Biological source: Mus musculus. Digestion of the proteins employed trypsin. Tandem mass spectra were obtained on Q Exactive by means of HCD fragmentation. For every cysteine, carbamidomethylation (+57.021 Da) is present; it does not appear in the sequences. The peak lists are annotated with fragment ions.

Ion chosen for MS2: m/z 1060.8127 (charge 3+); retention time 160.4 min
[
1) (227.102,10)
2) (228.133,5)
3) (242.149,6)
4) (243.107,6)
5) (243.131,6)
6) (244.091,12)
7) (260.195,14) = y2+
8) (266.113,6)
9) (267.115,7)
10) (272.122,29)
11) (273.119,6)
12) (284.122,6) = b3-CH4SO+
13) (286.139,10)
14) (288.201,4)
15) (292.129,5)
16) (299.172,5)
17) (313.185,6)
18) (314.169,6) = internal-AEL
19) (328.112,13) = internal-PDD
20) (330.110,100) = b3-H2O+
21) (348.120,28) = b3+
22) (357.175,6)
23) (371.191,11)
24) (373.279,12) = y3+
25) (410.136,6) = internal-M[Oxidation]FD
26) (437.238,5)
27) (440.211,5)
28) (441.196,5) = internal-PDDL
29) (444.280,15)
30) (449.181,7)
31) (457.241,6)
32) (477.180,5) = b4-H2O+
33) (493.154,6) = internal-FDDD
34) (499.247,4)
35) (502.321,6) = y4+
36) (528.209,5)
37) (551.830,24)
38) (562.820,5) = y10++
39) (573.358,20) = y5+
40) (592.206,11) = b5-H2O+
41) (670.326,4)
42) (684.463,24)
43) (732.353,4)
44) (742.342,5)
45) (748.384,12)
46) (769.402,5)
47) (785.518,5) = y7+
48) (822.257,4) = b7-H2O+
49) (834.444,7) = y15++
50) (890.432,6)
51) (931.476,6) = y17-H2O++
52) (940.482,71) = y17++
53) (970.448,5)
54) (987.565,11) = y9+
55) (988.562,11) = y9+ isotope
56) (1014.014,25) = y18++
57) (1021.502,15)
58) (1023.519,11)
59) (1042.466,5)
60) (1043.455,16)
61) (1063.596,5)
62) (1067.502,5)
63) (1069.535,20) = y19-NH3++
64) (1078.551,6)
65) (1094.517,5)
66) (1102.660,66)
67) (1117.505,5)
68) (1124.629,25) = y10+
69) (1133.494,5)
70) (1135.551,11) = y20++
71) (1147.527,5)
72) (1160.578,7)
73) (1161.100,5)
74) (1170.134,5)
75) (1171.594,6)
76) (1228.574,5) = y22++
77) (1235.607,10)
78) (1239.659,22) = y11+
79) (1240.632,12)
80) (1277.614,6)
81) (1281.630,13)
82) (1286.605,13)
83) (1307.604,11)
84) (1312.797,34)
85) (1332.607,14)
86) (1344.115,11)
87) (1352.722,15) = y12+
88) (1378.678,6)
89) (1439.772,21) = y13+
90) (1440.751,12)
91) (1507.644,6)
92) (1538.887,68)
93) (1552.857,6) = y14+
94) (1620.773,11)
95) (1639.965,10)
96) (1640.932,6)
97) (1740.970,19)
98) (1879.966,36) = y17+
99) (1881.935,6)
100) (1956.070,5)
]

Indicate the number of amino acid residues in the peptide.
The peptide has 28 residues.

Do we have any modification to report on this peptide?
Yes. Mods: oxidation on M3.

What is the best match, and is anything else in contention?
EAM[Oxidation]FDDDADQFPDDLSLDHSDLVAELLK [0.99]

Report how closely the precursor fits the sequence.
m/z calculated: 1060.8116. Resulting error: +1.1 ppm.

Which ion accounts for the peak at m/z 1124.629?
The m/z 1124.629 peak is y10+, meaning the last 10 residues (HSDLVAELLK), charge 1+.

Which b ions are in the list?
b3.

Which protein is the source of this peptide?
CLIP-associating protein 2 (Clasp2, Q8BRT1), residues 1030 to 1057.